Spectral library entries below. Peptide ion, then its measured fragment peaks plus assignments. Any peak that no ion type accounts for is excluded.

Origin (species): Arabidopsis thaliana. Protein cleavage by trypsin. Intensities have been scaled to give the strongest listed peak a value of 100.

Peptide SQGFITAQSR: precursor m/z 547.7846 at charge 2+
175.119 = 8% "y1"
199.072 = 6% "b2-NH3"
216.099 = 32% "b2"
256.093 = 6% "b3-NH3"
273.119 = 12% "b3"
390.209 = 9% "y3"
461.248 = 9% "y4"
562.295 = 52% "y5"
675.377 = 43% "y6"
879.468 = 100% "y8"
Confidence: 99%

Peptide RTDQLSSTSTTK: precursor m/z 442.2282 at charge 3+
147.112 = 4% "y1"
161.092 = 1% "internal-ST-CO"
171.076 = 3% "internal-ST-H2O"
189.087 = 1% "internal-ST"
230.149 = 1% "y2-H2O"
248.161 = 9% "y2"
251.124 = 2% "b4++"
258.155 = 4% "b2"
349.208 = 6% "y3"
356.155 = 1% "b3-NH3"
373.182 = 58% "b3"
418.229 = 1% "y4-H2O"
436.239 = 13% "y4"
473.245 = 7% "a4"
483.229 = 4% "b4-H2O"
484.219 = 5% "b4-NH3"
501.240 = 100% "b4"
537.287 = 15% "y5"
586.331 = 11% "a5"
606.310 = 3% "y6-H2O"
614.325 = 18% "b5"
624.318 = 31% "y6"
683.349 = 3% "b6-H2O"
693.342 = 4% "y7-H2O"
701.352 = 1% "b6"
711.350 = 51% "y7"
788.380 = 1% "b7"
Confidence: 99%

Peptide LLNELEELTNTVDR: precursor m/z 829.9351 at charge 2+
175.119 = 17% "y1"
199.180 = 30% "a2"
201.124 = 7% "internal-TV"
216.098 = 6% "internal-TN"
226.083 = 5% "internal-NE-H2O"
227.176 = 15% "b2"
244.093 = 28% "internal-NE"
290.146 = 6% "y2"
339.164 = 10% "internal-LNE-H2O"
341.217 = 23% "b3"
357.177 = 26% "internal-LNE"
453.234 = 9% "b4-NH3"
470.262 = 23% "b4"
604.307 = 15% "y5"
705.350 = 50% "y6"
818.436 = 32% "y7"
947.477 = 69% "y8"
1058.516 = 11% "y9-H2O"
1076.518 = 100% "y9"
1189.614 = 59% "y10"
1432.700 = 42% "y12"
Confidence: 99%

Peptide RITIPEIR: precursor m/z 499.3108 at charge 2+
158.092 = 3% "y1-NH3"
175.118 = 30% "y1"
183.149 = 8% "internal-IP-CO"
211.143 = 2% "internal-IP"
227.101 = 4% "internal-PE"
271.175 = 9% "y2-NH3"
288.201 = 100% "y2"
312.191 = 3% "internal-TIP"
371.241 = 2% "b3"
456.325 = 8% "a4"
467.299 = 3% "b4-NH3"
484.323 = 16% "b4"
490.795 = 43% "parent-NH3++"
514.298 = 11% "y4"
682.421 = 41% "a6"
693.392 = 16% "b6-NH3"
710.416 = 97% "b6"
728.434 = 18% "y6"
795.501 = 3% "a7"
823.499 = 11% "b7"
841.516 = 22% "y7"
Confidence: 99%